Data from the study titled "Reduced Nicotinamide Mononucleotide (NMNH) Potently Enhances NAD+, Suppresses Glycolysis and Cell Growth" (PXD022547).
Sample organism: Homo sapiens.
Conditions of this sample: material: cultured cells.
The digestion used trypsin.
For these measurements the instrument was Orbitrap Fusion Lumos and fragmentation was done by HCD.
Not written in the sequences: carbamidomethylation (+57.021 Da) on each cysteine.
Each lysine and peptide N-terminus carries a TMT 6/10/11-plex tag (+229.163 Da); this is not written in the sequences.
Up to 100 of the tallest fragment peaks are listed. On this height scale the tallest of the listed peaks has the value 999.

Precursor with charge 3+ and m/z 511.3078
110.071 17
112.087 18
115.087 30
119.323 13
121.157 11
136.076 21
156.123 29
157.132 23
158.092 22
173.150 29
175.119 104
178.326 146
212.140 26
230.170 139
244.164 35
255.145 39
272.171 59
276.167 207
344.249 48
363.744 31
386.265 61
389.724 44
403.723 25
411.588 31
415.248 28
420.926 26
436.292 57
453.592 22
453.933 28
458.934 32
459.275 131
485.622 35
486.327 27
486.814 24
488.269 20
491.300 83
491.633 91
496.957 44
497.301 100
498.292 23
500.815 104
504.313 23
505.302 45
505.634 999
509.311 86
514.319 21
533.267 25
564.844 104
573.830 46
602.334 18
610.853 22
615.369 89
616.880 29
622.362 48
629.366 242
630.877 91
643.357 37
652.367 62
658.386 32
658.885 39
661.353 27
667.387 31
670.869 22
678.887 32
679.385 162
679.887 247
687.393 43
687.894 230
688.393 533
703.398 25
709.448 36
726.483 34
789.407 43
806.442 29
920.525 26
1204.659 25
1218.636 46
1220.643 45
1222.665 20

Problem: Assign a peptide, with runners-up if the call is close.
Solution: REYQPKPR (95%)

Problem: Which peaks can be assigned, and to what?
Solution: 505.63: parent-NH3+++, 230.17: tag ion, 175.12: y1, 497.30: b2-H2O, 630.88: b6++, 509.31: y6++, 386.27: b1, 272.17: y2, 622.36: b6-NH3++, 573.83: y7++, 505.30: parent-H2O+++, 789.41: b4-NH3, 255.15: y2-NH3, 709.45: y4-NH3, 726.48: y4, 363.74: y4++, 806.44: b4, 661.35: b3-NH3, 403.72: b4++, 498.29: b2-NH3, 158.09: y1-NH3, 136.08: imm. Y, 112.09: imm. R-NH3